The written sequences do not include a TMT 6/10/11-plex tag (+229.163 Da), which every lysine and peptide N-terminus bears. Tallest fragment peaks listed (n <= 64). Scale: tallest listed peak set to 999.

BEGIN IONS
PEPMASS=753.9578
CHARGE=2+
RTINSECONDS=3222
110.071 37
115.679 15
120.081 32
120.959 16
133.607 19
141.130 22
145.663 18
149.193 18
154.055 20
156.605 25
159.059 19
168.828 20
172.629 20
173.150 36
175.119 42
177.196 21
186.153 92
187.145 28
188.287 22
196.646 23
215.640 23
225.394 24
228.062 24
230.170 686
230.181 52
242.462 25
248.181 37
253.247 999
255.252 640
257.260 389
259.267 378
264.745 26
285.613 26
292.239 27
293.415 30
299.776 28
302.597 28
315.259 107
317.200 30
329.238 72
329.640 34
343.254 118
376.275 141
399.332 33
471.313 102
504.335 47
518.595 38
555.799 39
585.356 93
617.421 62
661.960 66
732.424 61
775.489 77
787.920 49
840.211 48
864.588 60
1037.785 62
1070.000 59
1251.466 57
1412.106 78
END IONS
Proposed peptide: LQNFGTLQK (confident, 99%)
Mods: only the fixed ones
Molecular formula: C63[13C]8H117N15[15N]2O18
Mass error: +2.6 ppm
Bond coverage: 7 of 8
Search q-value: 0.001
Species: Pisum sativum
Observed mass: 1505.901 Da
Peak assignments:
230.17	intact tag
376.28	y1
343.25	b1
315.26	a1
471.31	b2
585.36	b3
775.49	y5
617.42	y3
732.42	b4
504.34	y2
120.08	Imm-F

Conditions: The sample under study is from Lathyrus oleraceus subsp. oleraceus. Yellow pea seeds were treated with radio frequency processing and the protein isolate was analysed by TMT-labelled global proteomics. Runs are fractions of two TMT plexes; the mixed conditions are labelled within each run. Sample conditions: material: seed protein isolate. Digestion: trypsin. Note that the instrument was Q Exactive.